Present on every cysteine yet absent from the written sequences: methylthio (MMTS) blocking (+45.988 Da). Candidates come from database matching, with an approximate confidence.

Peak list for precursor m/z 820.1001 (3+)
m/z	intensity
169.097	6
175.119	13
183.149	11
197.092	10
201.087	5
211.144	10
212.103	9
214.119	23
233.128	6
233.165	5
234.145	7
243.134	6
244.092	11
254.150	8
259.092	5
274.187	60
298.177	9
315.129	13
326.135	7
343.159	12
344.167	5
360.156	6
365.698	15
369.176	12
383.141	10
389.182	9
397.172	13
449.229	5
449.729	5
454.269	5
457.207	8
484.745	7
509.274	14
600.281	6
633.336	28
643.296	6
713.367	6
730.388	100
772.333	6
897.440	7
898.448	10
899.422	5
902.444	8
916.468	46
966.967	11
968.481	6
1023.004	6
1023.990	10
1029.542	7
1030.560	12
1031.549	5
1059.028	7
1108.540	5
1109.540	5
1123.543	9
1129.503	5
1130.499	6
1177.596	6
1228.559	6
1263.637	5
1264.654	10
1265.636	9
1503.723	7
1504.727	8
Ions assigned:
175.119	y1
183.149	int(PI-28)
211.144	int(PI)
212.103	int(PN)
254.150	b3
274.187	y2
298.177	int(PIS)
360.156	int(PFD)
365.698	y6^2+
389.182	int(PYQ)
449.729	y7-18^2+
454.269	b5
457.207	int(PPFD)
509.274	int(PISPN)
600.281	int(PNPYQ)
633.336	y5
713.367	y6-17
730.388	y6
916.468	y7
1029.542	y8
1177.596	b12-18
First choice: GVPISPNPYQAASFIWPPFDVR 0.90
Modified residues: none
Molecular formula: C118H168N28O30
Calculated monoisotopic mass: 2457.2481 Da
Mass error: +12.3 ppm
Matched intensity: 53%
Cleavages seen: 8 of 21
Organism: Diaphorina citri
Residues whose order the peaks leave open: G1-P3, I4-S5, P6-F14, P18-D20

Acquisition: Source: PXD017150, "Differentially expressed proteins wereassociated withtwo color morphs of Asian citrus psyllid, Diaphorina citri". Sample: Diaphorina citri. Proteolysis: trypsin. Instrument | Q Exactive.